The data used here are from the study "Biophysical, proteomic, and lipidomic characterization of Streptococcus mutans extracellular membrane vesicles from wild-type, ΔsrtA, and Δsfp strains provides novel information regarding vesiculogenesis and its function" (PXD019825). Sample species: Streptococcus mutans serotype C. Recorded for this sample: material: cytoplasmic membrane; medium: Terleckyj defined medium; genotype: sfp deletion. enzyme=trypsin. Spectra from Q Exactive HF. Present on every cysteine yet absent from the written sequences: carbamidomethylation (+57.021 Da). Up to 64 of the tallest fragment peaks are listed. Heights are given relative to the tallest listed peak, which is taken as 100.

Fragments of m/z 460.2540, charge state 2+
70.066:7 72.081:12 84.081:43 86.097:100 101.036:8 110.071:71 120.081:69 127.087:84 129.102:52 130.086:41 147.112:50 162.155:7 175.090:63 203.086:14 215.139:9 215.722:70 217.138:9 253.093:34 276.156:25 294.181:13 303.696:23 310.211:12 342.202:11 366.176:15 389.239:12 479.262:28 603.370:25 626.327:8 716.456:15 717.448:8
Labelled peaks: 147.112: y1 | 294.181: y2 | 253.093: b2 | 366.176: b3 | 479.262: b4 | 626.327: b5 | 129.102: y1-H2O | 130.086: y1-NH3 | 342.202: internal DIL | 84.081: imm. K-NH3 | 86.097: imm. L/I | 110.071: imm. H | 120.081: imm. F
What it could be:
- HDILFFK - confident, 99%
Mods: none
Elemental formula: C46H66N10O10
Explained intensity: 57%
Backbone bonds with an ion: 5 of 6
Protein's organism: Streptococcus mutans
Order not fixed by the main ion series: H1-D2